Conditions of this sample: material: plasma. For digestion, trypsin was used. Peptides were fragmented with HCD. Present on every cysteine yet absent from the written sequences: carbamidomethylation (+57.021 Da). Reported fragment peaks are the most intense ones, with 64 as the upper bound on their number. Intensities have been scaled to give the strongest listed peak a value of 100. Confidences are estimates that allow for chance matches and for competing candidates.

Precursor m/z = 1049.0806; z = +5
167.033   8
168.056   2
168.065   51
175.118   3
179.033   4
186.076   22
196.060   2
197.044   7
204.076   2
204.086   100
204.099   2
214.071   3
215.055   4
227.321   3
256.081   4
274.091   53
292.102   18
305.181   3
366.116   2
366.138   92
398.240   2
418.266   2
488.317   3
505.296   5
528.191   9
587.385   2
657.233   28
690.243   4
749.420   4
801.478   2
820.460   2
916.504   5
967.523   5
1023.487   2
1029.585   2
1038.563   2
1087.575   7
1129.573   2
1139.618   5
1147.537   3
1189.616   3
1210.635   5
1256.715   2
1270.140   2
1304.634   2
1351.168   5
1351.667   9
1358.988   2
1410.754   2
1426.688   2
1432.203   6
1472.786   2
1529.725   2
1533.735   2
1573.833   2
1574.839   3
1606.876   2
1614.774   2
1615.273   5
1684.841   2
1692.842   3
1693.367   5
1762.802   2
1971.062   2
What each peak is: 305.18 -> y3 +GTK; 418.27 -> y4 +L; 505.30 -> y5 +S; 749.42 -> y7 +ML; 820.46 -> y8 +A; 967.52 -> y9 +F; 1038.56 -> y10 +A; 1139.62 -> y11 +T; 1210.64 -> y12 +A; 1410.75 -> y14 +SI; 1606.88 -> y16 +PV; 1971.06 -> y19-NH3; 168.07 -> ox HexNAc-2H2O; 186.08 -> ox HexNAc-H2O; 204.09 -> ox HexNAc; 274.09 -> ox NeuAc-H2O; 292.10 -> ox NeuAc; 366.14 -> ox HexHexNAc; 528.19 -> ox Hex2HexNAc; 657.23 -> ox HexHexNAcNeuAc; 1304.63 -> Y4+++; 1692.84 -> Y1++
Putative IDs:
1. QLAHQSN[Glycan:HexNAc4Hex5Fuc1NeuAc1]STNIFFSPVSIATAFAMLSLGTK 90%
Mods: an N-glycan of composition HexNAc4Hex5Fuc1NeuAc1 on N7 | Molecular formula: C222H354N42O100S | Error: +0.7 ppm | Backbone bonds with an ion: 11 of 29 | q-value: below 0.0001 | Measured neutral mass: 5240.367 Da | Order not shown by the fragments: Q1-S14, P15-V16, S17-I18, M24-L25, G28-K30